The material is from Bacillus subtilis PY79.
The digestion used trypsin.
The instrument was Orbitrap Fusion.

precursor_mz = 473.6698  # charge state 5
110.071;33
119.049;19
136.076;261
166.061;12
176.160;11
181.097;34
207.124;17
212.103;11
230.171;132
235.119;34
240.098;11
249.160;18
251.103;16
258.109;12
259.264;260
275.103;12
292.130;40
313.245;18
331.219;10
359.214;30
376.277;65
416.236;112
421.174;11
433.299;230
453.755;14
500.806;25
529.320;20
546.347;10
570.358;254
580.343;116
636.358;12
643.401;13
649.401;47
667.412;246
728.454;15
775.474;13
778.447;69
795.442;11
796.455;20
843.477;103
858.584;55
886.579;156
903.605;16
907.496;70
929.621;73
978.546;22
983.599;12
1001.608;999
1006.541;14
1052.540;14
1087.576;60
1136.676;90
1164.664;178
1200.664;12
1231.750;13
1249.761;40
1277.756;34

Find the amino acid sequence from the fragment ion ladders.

The 5+ precursor at m/z 473.6698 corresponds to a neutral mass of 2363.313 Da.

From the C-terminus, the y series, with water plus one proton (19.018) as its origin:
y1 376.277: +357.259 = K(+229.16)
y2 433.299: +57.022 = G
y3 570.358: +137.059 = H
y4 667.412: +97.054 = P
y5 796.455: +129.043 = E
y7 1087.576: +291.121 = a gap consistent with Q + Y
y8 1200.664: +113.088 = L/I
The last y ion falls 1163.66 short of MH+, which corresponds to a gap of unknown composition

b series, read from the N-terminus, starting from a proton (1.007):
b1 359.214: +358.207 = E with the terminal +229.16
b2 416.236: +57.022 = G
b3 529.320: +113.084 = L/I
b4 886.579: +357.259 = K(+229.16)
b5 1001.608: +115.029 = D
b6 1164.664: +163.056 = Y
b7 1277.756: +113.092 = L/I

So far the sequence reads (+229.16)-EGLK(+229.16)DYL[291.121]EPHGK(+229.16), with masses in place of the unread parts. L stands for leucine or isoleucine, which have the same mass.

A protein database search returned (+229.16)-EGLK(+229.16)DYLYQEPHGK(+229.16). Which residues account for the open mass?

The gap of 291.121 is YQ, calculated 291.122.
The whole peptide comes to 2363.309 Da, against 2363.313 measured.

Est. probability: 0.99
Fragment ions: 376.277 -> y1, 433.299 -> y2, 570.358 -> y3, 667.412 -> y4, 796.455 -> y5, 1087.576 -> y7, 1200.664 -> y8, 359.214 -> b1, 416.236 -> b2, 529.320 -> b3, 886.579 -> b4, 1001.608 -> b5, 1164.664 -> b6, 1277.756 -> b7, 649.401 -> y4-H2O, 778.447 -> y5-H2O, 453.755 -> y6-H2O++, 983.599 -> b5-H2O, 331.219 -> a1, 858.584 -> a4, 1136.676 -> a6, 1249.761 -> a7, 207.124 -> PH-CO internal, 235.119 -> PH internal, 240.098 -> QE-H2O internal, 258.109 -> QE internal, 292.130 -> YQ internal, 421.174 -> YQE internal, 636.358 -> K(+229.16)DY internal, 643.401 -> GLK(+229.16)D internal, 110.071 -> imm H, 136.076 -> imm Y, 230.171 -> intact tag